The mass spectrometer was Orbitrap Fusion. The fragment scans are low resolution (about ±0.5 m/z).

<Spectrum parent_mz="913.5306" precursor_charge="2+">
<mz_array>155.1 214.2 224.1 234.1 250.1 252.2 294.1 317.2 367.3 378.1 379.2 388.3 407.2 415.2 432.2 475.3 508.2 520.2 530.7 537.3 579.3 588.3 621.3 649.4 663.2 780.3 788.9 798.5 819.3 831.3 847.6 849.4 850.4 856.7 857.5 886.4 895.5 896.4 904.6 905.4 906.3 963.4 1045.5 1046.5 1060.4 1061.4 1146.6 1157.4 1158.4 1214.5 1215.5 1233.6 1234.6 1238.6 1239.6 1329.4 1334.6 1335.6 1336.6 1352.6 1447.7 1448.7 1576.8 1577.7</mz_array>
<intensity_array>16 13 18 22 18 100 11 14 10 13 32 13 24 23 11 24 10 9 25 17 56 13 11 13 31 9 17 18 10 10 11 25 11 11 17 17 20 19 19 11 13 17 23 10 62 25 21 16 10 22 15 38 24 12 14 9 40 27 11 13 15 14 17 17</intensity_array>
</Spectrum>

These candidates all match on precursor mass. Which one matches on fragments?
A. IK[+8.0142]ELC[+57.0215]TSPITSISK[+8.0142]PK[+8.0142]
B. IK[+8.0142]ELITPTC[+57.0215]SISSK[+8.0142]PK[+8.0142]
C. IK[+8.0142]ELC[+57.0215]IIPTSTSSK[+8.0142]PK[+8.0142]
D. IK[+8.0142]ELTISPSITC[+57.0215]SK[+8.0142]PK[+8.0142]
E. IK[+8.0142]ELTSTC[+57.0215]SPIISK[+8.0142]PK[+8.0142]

IK[+8.0142]ELTSTC[+57.0215]SPIISK[+8.0142]PK[+8.0142], labeled E.

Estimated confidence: firm, 99%
Fragment ions:
y2: 252.2
y12: 1334.6
y11: 1233.6
b3: 379.2
b6-NH3: 663.2
y12 isotope: 1335.6
y11 isotope: 1234.6
y4 or b4-NH3: 475.3
y9: 1045.5
y2-H2O: 234.1
y10: 1146.6
parent-H2O²⁺: 904.6
b2: 250.1
y7: 798.5
y14 isotope: 1577.7
y14²⁺: 788.9
y14: 1576.8
y1: 155.1
y13: 1447.7
y13 isotope: 1448.7
y3: 388.3
y5: 588.3
b11: 1238.6
y9 isotope: 1046.5